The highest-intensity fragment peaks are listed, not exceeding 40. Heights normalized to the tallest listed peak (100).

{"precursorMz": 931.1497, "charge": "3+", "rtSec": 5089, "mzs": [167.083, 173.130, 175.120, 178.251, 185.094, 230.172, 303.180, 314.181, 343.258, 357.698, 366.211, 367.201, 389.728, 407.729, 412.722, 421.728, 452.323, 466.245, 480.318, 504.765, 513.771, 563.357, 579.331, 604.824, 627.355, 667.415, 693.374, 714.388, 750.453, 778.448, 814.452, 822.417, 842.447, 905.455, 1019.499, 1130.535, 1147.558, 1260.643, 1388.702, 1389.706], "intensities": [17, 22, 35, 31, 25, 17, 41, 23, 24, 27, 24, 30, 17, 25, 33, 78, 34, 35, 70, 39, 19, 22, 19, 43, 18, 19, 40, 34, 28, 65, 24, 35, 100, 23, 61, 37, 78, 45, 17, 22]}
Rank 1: [TMT6plex]-LHM[Oxidation]SQPSISLQIQNM[Oxidation]ENLYGAR [confident]
Modified residues: a TMT 6/10/11-plex tag on the N-terminus, oxidation on M3 and oxidation on M15
Formula: C116[13C]4H196N33[15N]O38S2
Monoisotopic mass: 2790.3996 Da
Intensity explained: 83%
Cleavages seen: 12 of 21
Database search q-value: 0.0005
From protein: Transcriptional regulator, LysR family (Dhaf_0263, B8G0R2)
Position in protein: 25-46
Taxon: Desulfitobacterium hafniense
Identified fragments: y1 (175.120), y3 (303.180), y4 (466.245), y5 (579.331), y6 (693.374), y7 (822.417), b1 (343.258), b2 (480.318), b3 (627.355), b3++ (314.181), b4 (714.388), b4++ (357.698), b5 (842.447), b5++ (421.728), b7++ (513.771), y8-CH4SO (905.455), y9-CH4SO (1019.499), y11-CH4SO (1260.643), y12-CH4SO (1388.702), y20-H2O++ (1147.558), b3-CH4SO (563.357), b5-CH4SO (778.448), b5-H2O++ (412.722), b7-H2O++ (504.765), b9-H2O++ (604.824), a2 (452.323), a5 (814.452), internal PS-H2O (167.083), internal PS (185.094), tag ion (230.172), y12-CH4SO M+1 (1389.706)

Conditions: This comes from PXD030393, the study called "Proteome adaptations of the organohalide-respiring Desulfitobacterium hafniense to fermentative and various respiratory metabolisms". Organism: Desulfitobacterium hafniense DCB-2. Peptides were generated by digestion with trypsin. Which instrument and fragmentation? Orbitrap Fusion Lumos and HCD.